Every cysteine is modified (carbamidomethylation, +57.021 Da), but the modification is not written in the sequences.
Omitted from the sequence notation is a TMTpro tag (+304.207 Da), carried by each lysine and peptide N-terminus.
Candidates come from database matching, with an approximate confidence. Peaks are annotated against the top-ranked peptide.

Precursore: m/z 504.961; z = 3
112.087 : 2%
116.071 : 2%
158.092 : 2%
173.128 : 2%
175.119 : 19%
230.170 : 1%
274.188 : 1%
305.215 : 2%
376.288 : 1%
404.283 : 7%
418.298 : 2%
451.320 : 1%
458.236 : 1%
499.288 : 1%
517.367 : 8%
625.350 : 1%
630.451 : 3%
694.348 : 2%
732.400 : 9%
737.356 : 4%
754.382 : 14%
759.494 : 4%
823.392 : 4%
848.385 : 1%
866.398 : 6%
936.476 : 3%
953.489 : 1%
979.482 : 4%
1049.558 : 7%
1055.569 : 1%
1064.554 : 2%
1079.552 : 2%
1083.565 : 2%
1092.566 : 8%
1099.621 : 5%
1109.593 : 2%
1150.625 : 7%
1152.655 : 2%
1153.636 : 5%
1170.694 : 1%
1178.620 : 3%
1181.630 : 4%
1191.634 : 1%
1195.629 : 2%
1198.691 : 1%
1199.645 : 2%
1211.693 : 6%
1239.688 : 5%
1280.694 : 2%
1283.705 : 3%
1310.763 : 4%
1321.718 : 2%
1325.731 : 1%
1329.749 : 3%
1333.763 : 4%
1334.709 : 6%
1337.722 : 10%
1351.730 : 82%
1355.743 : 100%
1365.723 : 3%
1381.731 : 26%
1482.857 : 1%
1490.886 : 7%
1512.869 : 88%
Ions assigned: 175.119 y1, 274.188 y2, 732.400 y7, 1109.593 y10, 404.283 b1, 517.367 b2, 630.451 b3, 1152.655 b8, 1239.688 b9, 158.092 y1-NH3, 458.236 y4-NH3, 866.398 y8-NH3, 979.482 y9-NH3, 1092.566 y10-NH3, 1321.718 b10-NH3, 376.288 a1, 1211.693 a9, 499.288 prec-NH3 3+, 1512.869 prec, 112.087 immonium R-NH3, 305.215 whole tag
Interpretation: VLIEGSINSVR and a sodium ion in place of a proton (+21.982 Da), position not fixed by the fragments
Chance of being right: 90%
Source protein: Actin related protein 2/3 complex, subunit 4 (Arpc4, A0ABZ3NNN1); Observed mass: 1511.861 Da

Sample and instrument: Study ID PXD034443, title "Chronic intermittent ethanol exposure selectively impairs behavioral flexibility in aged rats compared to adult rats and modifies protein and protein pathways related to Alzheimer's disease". Species of origin: Rattus norvegicus. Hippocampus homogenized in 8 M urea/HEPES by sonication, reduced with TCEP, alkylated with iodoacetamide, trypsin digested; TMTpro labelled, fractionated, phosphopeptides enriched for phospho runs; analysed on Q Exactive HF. Enzymatic digestion was performed using trypsin. Instrument | Q Exactive HF.